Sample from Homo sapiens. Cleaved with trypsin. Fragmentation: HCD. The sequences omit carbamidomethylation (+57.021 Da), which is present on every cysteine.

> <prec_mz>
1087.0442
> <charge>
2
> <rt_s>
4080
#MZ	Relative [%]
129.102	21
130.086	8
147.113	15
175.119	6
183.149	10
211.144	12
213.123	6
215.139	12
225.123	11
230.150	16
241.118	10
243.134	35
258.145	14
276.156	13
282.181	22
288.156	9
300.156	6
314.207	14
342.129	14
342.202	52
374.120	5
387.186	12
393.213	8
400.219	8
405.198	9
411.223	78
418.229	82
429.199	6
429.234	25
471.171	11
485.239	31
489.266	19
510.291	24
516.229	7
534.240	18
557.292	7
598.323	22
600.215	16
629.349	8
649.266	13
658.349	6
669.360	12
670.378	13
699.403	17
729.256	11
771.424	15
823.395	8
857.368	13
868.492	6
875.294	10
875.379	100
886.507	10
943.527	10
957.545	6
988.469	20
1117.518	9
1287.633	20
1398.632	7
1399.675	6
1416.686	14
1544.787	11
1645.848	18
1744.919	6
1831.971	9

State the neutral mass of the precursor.
The value is 2172.074 Da, the product of (m/z − 1.00728) and 2.

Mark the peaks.
y1-H2O = 129.102; y1-NH3 = 130.086; y1 = 147.113; internal LP-CO = 183.149; internal LP = 211.144; a2 = 215.139; b2-H2O = 225.123; internal TK = 230.150; b2 = 243.134; y2-H2O = 258.145; y2 = 276.156; internal SVT = 288.156; internal EGL = 300.156; a3 = 314.207; internal PED = 342.129; b3 = 342.202; internal EDE = 374.120; y3-H2O = 387.186; y3 = 405.198; b4-H2O = 411.223; internal EGLE = 429.199; b4 = 429.234; internal PEDE = 471.171; b5-H2O = 510.291; y4-H2O = 516.229; y4 = 534.240; internal PEDEE = 600.215; b6 = 629.349; y5 = 649.266; internal PEDEEE = 729.256; y14++ = 823.395; y12-H2O = 1398.632

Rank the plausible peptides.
{"(+42.01)-SLVSVTKEGLELPEDEEEK": "99%"}

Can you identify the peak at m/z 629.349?
Ion: b6. m/z: 629.349. Corresponds to the first 6 residues (SLVSVT), charge 1+.

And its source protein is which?
Heat shock protein HSP 90-beta (HSP90AB1, P08238), residues 532 to 550 (other genes whose proteins hold it: 1).